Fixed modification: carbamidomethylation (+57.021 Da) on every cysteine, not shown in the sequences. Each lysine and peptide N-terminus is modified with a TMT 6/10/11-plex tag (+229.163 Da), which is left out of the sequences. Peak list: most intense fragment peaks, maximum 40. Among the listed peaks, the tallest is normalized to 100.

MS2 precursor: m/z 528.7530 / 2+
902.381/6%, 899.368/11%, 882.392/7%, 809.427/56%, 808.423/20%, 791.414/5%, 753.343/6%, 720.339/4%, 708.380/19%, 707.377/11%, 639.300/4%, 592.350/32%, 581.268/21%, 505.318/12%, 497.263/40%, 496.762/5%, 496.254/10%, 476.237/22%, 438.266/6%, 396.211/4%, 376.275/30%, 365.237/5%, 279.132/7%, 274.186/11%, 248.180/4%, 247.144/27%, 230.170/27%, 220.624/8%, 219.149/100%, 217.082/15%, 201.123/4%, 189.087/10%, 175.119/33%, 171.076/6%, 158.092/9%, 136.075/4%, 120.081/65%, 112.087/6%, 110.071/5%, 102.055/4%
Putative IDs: {"MDYGGER": "very high, 98%"}
Modified residues: only the fixed ones
Calculated monoisotopic mass: 1055.4909 Da
Precursor mass error: +0.5 ppm
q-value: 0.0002
Neutral mass: 1055.491 Da
Residues the ladder does not order: M1-D2
Matched peaks: 102.055 [immonium E] | 112.087 [immonium R-NH3] | 136.075 [immonium Y] | 158.092 [y(1)-NH3] | 175.119 [y(1)] | 230.170 [cleaved tag] | 476.237 [b(2)] | 581.268 [y(5)] | 639.300 [b(3)] | 753.343 [b(5)] | 882.392 [b(6)]

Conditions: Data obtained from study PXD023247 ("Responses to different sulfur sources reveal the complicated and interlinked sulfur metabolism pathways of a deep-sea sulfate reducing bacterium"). The sample derives from Oceanidesulfovibrio marinus. Recorded for this sample: run type: fraction series; strain: CS1; material: cells. The protein sample was treated with trypsin for digestion. Recorded with HCD fragmentation (instrument: Q Exactive Plus).